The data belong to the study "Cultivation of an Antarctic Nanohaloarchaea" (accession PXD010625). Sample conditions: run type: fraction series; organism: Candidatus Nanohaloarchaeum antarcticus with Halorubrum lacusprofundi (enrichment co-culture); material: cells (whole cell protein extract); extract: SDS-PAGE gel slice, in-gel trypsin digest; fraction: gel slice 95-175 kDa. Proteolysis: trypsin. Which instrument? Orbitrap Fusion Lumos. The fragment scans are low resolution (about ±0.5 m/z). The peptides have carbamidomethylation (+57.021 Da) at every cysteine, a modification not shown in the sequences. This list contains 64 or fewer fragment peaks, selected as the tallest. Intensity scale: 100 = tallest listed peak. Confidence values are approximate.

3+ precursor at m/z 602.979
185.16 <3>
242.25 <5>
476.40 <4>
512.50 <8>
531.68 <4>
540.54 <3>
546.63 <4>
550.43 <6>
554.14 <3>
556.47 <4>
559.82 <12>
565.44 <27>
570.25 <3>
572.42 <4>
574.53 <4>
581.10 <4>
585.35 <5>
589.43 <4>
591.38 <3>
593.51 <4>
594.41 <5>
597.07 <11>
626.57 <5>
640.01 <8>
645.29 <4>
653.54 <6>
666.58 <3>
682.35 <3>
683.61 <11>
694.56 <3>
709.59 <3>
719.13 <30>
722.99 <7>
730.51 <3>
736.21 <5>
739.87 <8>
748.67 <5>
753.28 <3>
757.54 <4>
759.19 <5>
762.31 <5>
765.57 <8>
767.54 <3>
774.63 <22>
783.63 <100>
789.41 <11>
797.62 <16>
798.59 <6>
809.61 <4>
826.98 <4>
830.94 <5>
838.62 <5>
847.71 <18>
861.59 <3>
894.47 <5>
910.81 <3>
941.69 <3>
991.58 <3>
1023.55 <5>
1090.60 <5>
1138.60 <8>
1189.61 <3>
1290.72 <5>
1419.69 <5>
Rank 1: LKEANLDFERDVTEK, probability 99%
PTMs: none; Calculated mass: 1805.9159 Da; Intensity explained: 54%; Bond coverage: 10 of 14; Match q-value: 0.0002; Precursor neutral mass: 1805.915 Da; Residues whose order the peaks leave open: F8-R10, V12-E14
Fragment ions:
185.16 <3> (unknown)
242.25 <5> (b2)
476.40 <4> (y4)
512.50 <8> (y8^2+)
531.68 <4> (unknown)
540.54 <3> (unknown)
546.63 <4> (unknown)
550.43 <6> (unknown)
554.14 <3> (unknown)
556.47 <4> (b5)
559.82 <12> (unknown)
565.44 <27> (y14^3+)
570.25 <3> (unknown)
572.42 <4> (unknown)
574.53 <4> (unknown)
581.10 <4> (unknown)
585.35 <5> (unknown)
589.43 <4> (unknown)
591.38 <3> (y5)
593.51 <4> (unknown)
594.41 <5> (unknown)
597.07 <11> (parent-H2O^3+)
626.57 <5> (y10^2+)
640.01 <8> (unknown)
645.29 <4> (unknown)
653.54 <6> (unknown)
666.58 <3> (b11^2+)
682.35 <3> (unknown)
683.61 <11> (y11^2+)
694.56 <3> (unknown)
709.59 <3> (unknown)
719.13 <30> (y12^2+)
722.99 <7> (unknown)
730.51 <3> (unknown)
736.21 <5> (unknown)
739.87 <8> (unknown)
748.67 <5> (unknown)
753.28 <3> (unknown)
757.54 <4> (unknown)
759.19 <5> (unknown)
762.31 <5> (unknown)
765.57 <8> (unknown)
767.54 <3> (unknown)
774.63 <22> (y13-H2O^2+)
783.63 <100> (y13^2+)
789.41 <11> (unknown)
797.62 <16> (unknown)
798.59 <6> (unknown)
809.61 <4> (unknown)
826.98 <4> (unknown)
830.94 <5> (b14^2+)
838.62 <5> (unknown)
847.71 <18> (y14^2+)
861.59 <3> (unknown)
894.47 <5> (unknown)
910.81 <3> (unknown)
941.69 <3> (unknown)
991.58 <3> (unknown)
1023.55 <5> (y8)
1090.60 <5> (unknown)
1138.60 <8> (y9)
1189.61 <3> (unknown)
1290.72 <5> (unknown)
1419.69 <5> (unknown)